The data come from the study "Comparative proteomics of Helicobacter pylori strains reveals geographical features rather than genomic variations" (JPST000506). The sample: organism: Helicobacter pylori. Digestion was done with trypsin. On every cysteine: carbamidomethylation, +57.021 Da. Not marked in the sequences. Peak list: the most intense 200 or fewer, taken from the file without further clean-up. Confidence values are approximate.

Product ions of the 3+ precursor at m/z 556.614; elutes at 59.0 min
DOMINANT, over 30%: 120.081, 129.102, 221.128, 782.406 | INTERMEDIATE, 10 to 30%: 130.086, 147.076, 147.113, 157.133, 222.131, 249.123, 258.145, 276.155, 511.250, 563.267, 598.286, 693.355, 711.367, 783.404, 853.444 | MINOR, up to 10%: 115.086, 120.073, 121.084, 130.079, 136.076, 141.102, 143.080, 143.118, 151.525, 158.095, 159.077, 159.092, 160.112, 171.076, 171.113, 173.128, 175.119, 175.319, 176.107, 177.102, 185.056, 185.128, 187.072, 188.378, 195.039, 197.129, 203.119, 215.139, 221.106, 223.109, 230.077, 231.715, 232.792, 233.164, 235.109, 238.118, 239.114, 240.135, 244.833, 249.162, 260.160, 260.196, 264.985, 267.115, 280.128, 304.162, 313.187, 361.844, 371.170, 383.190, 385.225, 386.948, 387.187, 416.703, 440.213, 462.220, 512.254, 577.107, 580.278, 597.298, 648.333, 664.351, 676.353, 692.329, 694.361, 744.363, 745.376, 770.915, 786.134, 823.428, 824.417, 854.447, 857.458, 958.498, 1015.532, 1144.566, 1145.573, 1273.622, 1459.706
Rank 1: TFIDRPDFITGEEK
Confidence in the match: very strong, 99%
Runners-up: n/a
Chemical formula: C75H114N18O25
Calculated monoisotopic mass: 1666.8203 Da
Bond coverage: 6 of 13
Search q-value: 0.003
Order taken from the database: T1-F2, I3-F8, G11-E12
Peak labels: [(221.128, "a2+"), (120.081, "imm F"), (129.102, "y1-H2O+"), (147.113, "y1+"), (222.131, "a2+ isotope"), (130.086, "y1-NH3+"), (249.123, "b2+"), (276.155, "y2+"), (563.267, "y5+"), (258.145, "y2-H2O+"), (462.220, "y4+"), (676.353, "y6+"), (387.187, "y3-H2O+"), (121.084, "imm F isotope")]